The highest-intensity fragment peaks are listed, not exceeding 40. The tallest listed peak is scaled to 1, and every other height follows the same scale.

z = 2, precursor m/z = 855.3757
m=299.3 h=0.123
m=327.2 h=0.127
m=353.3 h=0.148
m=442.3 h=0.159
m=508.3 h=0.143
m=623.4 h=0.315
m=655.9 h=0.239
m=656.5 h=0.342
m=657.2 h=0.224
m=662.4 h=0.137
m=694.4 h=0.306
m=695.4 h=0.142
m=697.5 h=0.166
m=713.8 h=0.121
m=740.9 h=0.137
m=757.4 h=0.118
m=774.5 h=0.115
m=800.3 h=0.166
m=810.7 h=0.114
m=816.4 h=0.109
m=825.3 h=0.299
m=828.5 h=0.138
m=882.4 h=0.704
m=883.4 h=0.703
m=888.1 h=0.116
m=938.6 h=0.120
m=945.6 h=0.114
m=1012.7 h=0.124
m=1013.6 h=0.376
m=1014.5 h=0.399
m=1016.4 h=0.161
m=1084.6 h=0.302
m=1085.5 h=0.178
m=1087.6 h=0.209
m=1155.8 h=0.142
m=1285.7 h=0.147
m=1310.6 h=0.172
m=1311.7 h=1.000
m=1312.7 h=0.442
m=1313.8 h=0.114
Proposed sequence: YYVEAAMGMADWFR [99%]
PTMs: none | Calculated mass: 1708.7378 Da | Bond coverage: 9 of 13 | Protein: O-methyltransferase ZRP4 (CFC21_090165, A0A9R1LDN0) | Precursor neutral mass: 1708.737 Da | Stretches of unproven order: V3-E4, W12-R14
Ions assigned:
508.3  y3
623.4  y4
694.4  y5
825.3  y6
882.4  y7
1013.6  y8
1084.6  y9
1155.8  y10
327.2  b2
697.5  b6
828.5  b7
1016.4  b9
1087.6  b10
299.3  a2
695.4  y5 isotope
1085.5  y9 isotope

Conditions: The study covers Triticum aestivum and [Pennisetum] glaucum subsp. monodii. The sample: extract: total protein, SDS-PAGE pre-fractionated, in-gel tryptic digest. Proteins were digested with trypsin. Note that the data were acquired on LTQ Orbitrap Elite with CID fragmentation. Fragment tolerance: 0.5 m/z.